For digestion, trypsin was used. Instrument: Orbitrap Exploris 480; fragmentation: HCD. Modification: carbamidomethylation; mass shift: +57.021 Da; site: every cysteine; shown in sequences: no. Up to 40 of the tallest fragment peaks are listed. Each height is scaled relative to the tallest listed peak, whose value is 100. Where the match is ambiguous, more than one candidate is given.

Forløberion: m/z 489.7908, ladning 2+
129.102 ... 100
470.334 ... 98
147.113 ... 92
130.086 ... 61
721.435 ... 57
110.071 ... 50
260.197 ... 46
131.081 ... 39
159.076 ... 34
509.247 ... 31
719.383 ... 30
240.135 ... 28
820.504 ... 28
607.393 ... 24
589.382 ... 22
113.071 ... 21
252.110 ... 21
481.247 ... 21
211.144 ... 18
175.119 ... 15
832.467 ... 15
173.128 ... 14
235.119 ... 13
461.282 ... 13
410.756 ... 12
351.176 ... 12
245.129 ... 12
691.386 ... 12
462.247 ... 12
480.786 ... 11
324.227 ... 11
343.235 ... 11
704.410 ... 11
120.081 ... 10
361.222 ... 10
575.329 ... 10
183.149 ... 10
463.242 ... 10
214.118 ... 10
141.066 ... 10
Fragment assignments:
  110.07 imm H
  129.10 y1-H2O+
  130.09 y1-NH3+
  131.08 a2+
  141.07 b2-H2O+
  147.11 y1+
  159.08 b2+
  183.15 PI-CO internal
  211.14 PI internal
  214.12 VN internal
  235.12 HP internal
  240.14 b3-H2O+
  252.11 NH internal
  260.20 y2+
  324.23 PIL internal
  351.18 VNH internal
  361.22 y6++
  410.76 y7++
  461.28 y8++
  462.25 NHPI internal
  470.33 y4+
  480.79 precursor-H2O++
  509.25 b5+
  607.39 y5+
  691.39 a7+
  704.41 y6-NH3+
  719.38 b7+
  721.44 y6+
  820.50 y7+
  832.47 b8+
Peptide candidates:
  GTVNHPILK (prob. 99%)
Modifications: none; Chemical formula: C44H75N13O12; Calculated mass: 977.5658 Da; Bonds covered: 7 of 8; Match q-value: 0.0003; Neutral mass: 977.567 Da